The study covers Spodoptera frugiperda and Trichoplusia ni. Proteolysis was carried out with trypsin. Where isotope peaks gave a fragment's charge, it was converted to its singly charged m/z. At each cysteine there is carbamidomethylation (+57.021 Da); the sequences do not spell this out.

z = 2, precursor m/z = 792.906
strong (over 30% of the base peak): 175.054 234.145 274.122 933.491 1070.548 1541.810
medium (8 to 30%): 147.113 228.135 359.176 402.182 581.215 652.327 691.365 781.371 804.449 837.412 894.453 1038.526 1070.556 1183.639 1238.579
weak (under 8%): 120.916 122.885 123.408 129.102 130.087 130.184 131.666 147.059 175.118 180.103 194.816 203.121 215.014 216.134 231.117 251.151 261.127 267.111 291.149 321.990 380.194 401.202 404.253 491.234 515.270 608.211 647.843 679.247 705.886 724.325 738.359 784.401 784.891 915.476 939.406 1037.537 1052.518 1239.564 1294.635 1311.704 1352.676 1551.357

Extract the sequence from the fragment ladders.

With a charge of 2+, the precursor at m/z 792.906 amounts to 1583.797 Da as a neutral molecule.

y ladder, starting at 19.018 for water plus a proton, read from the C-terminus:
y1 147.113: +128.095 = K
y2 234.145: +87.032 = S
y4 404.253: +170.108 = perhaps A + V, or G + L/I (order unknown)
y? 691.365: +287.112 = perhaps T + W (order unknown)
y? 804.449: +113.084 = L/I
y? 933.491: +129.042 = E
y? 1070.548: +137.057 = H
y? 1183.639: +113.091 = L/I
y? 1311.704: +128.065 = Q
Gap between the last y ion and the whole peptide (MH+): 273.10 = perhaps C(+57.02) + L/I, or S + W (order unknown)

Here is the b series, read from the N-terminus and starting from a proton (1.007):
b? 175.054: +174.047 = perhaps S + S
b? 274.122: +99.068 = V
b? 402.182: +128.060 = Q
b? 515.270: +113.088 = L/I
b? 652.327: +137.057 = H
b? 781.371: +129.044 = E
b? 894.453: +113.082 = L/I
b? 1052.518: +158.065 = perhaps A + S, or G + T (order unknown)
b? 1238.579: +186.061 = perhaps W, or A + D, or E + G (order unknown)
Last b ion to whole peptide (MH+, less water): 328.22 = a gap that this step does not resolve

The complement of y 404.253 lies 129.04 from b 1052.518: E
The complement of y 404.253 lies 57.02 from b 1238.579: G
The complement of y 234.145 lies 113.09 from b 1238.579: L/I

Reading, N- to C-terminus: [174.047 Da]VQLHEL[158.065 Da]EGLSK (unresolved stretches are given as masses). Any L could be I.

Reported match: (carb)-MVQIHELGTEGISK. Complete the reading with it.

174.047: (carb)-M, 174.046 by calculation
158.065: GT, 158.069 by calculation
Peptide mass: 1583.798 Da (calculated).

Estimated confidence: 90%
Interpreted peaks:
m/z 129.102: y1-H2O
m/z 130.087: y1-NH3
m/z 147.059: a1
m/z 147.113: y1
m/z 175.054: b1
m/z 216.134: y2-H2O
m/z 228.135: internal VQ
m/z 234.145: y2
m/z 251.151: internal IH
m/z 267.111: internal HE
m/z 274.122: b2
m/z 380.194: internal IHE
m/z 401.202: internal ELGT
m/z 402.182: b3
m/z 404.253: y4
m/z 515.270: b4
m/z 647.843: y12-NH3++
m/z 652.327: b5
m/z 691.365: y7
m/z 705.886: y13++
m/z 781.371: b6
m/z 784.401: parent-NH3++
m/z 804.449: y8
m/z 894.453: b7
m/z 915.476: y9-H2O
m/z 933.491: y9
m/z 1052.518: b9
m/z 1070.548: y10
m/z 1183.639: y11
m/z 1238.579: b11
m/z 1311.704: y12